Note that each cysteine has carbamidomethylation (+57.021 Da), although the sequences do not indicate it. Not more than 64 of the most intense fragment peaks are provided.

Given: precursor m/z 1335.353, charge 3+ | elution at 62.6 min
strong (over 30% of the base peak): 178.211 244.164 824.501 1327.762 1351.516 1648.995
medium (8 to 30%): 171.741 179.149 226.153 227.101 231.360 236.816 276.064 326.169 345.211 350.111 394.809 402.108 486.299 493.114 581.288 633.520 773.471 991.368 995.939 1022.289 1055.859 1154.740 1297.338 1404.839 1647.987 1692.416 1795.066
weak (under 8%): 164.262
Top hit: DCGCKPCICTVPEVSSVFIFPPKPKDVLTITLTPK
Est. probability: 0.90
Alternatives: -
Calculated monoisotopic mass: 4003.0331 Da; Bonds covered: 10 of 34; Observed mass: 4003.037 Da; Residues the ladder does not order: D1-C2, G3-C4, P6-I8, C9-V11, P12-I19, P21-L28, T29-L32, P34-K35
Explained peaks:
  1351.516 b11
  824.501 y15 2+
  244.164 y2
  493.114 b4
  326.169 int. VPE
  1647.987 y15
  991.368 b8
  1692.416 y30 2+
  1795.066 y16
  345.211 y3
  276.064 b2
  773.471 y7
  226.153 y2-H2O

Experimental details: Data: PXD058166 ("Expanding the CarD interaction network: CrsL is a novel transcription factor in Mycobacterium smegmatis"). The sample was prepared from Mycolicibacterium smegmatis. Experimental condition: material: cells; genotype: ApeB-FLAG; treatment: anhydrotetracycline induction; dose: 10 ng/mL anhydrotetracycline; time: stationary phase (24 h); medium: Middlebrook 7H9 with 0.2% glycerol and 0.05% Tween 80; extract: anti-FLAG immunoprecipitation eluate. For digestion, trypsin was used. Instrument: Orbitrap Fusion Lumos (fragmentation by HCD).